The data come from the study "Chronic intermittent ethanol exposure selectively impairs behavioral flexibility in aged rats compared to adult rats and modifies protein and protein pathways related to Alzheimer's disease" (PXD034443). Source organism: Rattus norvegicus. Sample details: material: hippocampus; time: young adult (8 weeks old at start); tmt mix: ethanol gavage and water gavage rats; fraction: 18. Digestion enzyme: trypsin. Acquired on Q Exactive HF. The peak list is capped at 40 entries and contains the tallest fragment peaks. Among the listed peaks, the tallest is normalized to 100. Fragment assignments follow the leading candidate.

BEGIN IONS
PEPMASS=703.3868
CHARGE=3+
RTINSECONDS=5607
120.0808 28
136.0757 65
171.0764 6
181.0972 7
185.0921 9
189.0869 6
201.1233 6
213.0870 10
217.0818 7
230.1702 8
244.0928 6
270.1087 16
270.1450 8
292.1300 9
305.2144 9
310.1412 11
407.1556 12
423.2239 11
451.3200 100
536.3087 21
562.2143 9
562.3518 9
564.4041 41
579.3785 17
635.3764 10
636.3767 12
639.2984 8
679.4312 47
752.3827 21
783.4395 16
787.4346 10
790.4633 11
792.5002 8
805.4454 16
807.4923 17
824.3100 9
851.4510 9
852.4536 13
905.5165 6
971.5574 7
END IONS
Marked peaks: 451.3200 y1 +K(tmtpro) | 564.4041 y2 +I | 679.4312 y3 +D | 807.4923 y4 +Q | 217.0818 b2 +TD | 639.2984 b6 | 752.3827 b7 +L | 851.4510 b8 +V | 790.4633 y4-NH3 | 189.0869 a2 | 185.0921 internal DP-CO | 201.1233 internal TV | 213.0870 internal DP | 244.0928 internal QD | 292.1300 internal YQ | 310.1412 internal DPP | 407.1556 internal YQD | 423.2239 internal PPDL | 536.3087 internal PPDLL | 635.3764 internal PPDLLV | 136.0757 Imm-Y | 305.2144 tag ion
Shortlist:
1. TDPPDLLVSTVYQDIK(tmtpro), probability 0.99
Formula: C89[13C]7H155N19[15N]2O31; Calculated mass: 2107.1373 Da; Bond coverage: 8 of 15; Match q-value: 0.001